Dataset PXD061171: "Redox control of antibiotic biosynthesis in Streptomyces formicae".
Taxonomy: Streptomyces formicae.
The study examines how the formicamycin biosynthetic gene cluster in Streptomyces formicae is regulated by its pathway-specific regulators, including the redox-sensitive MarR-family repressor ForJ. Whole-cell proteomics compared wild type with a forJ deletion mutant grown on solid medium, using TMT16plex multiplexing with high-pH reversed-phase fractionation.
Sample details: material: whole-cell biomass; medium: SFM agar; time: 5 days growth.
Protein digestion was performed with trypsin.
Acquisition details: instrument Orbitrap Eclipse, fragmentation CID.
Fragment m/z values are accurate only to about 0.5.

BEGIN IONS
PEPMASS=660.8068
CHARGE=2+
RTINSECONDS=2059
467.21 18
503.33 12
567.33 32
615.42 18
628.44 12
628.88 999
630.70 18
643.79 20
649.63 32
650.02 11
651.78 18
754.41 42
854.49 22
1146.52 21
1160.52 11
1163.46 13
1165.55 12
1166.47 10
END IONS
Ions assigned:
b2	567.33
y6	754.41
b5	854.49
b7	1146.52
Shortlist:
1. [TMTpro]-M[Oxidation]DSAEYER - very likely
Modified residues: a TMTpro tag on the N-terminus and oxidation on M1
Intensity explained: 9%
Bond coverage: 3 of 7
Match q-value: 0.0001
Precursor neutral mass: 1319.599 Da